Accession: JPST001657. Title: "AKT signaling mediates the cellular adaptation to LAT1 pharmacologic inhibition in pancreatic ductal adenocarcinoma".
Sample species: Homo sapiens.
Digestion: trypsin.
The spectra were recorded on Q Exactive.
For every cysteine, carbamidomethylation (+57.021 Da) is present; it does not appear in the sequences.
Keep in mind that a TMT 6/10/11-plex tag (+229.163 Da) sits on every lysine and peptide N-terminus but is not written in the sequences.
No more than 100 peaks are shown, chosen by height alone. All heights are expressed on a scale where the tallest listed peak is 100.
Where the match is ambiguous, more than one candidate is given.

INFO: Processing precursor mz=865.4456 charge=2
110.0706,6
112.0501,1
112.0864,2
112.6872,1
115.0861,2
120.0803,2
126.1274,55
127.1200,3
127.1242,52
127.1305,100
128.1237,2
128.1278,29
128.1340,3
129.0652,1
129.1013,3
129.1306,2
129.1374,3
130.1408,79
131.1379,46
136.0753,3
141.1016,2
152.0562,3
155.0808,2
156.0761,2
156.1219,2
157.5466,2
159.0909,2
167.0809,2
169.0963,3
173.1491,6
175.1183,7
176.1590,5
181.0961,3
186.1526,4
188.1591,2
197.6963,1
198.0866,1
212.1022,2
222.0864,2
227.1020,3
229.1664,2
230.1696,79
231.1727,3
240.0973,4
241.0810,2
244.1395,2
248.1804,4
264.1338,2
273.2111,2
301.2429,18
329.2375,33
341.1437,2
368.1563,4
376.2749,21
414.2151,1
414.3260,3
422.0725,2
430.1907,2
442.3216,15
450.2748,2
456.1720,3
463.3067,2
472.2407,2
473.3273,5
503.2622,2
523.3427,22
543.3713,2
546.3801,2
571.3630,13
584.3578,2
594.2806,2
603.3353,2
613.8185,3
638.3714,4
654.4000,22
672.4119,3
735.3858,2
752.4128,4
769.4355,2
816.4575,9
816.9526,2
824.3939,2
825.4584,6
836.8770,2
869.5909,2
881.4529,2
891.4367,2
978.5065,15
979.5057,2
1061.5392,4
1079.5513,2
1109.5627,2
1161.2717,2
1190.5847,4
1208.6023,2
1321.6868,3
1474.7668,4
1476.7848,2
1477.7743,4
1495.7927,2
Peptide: VIET[Phospho]PENDFK
Match confidence: high
PTMs: phosphorylation on T4
Formula: C69[13C]8H123N14[15N]2O26P
Mass error: +1.5 ppm
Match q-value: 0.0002
Source protein: Nuclear speckle splicing regulatory protein 1 (NSRP1, Q9H0G5)
Species: Homo sapiens
Order not shown by the fragments: none
Interpreted peaks:
| m/z | ion |
|---|---|
| 376.2749 | y1 |
| 523.3427 | y2 |
| 638.3714 | y3 |
| 752.4128 | y4 |
| 881.4529 | y5 |
| 978.5065 | y6 |
| 329.2375 | b1 |
| 442.3216 | b2 |
| 571.3630 | b3 |
| 735.3858 | y4-NH3 |
| 1061.5392 | y7-H3PO4 |
| 1190.5847 | y8-H3PO4 |
| 654.4000 | b4-H3PO4 |
| 1109.5627 | b8-H3PO4 |
| 301.2429 | a1 |
| 414.3260 | a2 |
| 543.3713 | a3 |
| 816.4575 | parent-H3PO4++ |
| 227.1020 | int(PE) |
| 341.1437 | int(PEN) |
| 456.1720 | int(PEND) |
| 120.0803 | Imm-F |
| 230.1696 | whole tag |
| 126.1274 | tag reporter |
| 127.1200 | tag reporter |
| 127.1242 | tag reporter |
| 127.1305 | tag reporter |
| 128.1237 | tag reporter |
| 128.1278 | tag reporter |
| 128.1340 | tag reporter |
| 129.1306 | tag reporter |
| 129.1374 | tag reporter |
| 130.1408 | tag reporter |
| 131.1379 | tag reporter |
| 231.1727 | whole tag isotope |
| 816.9526 | parent-H3PO4++ isotope |
| 979.5057 | y6 isotope |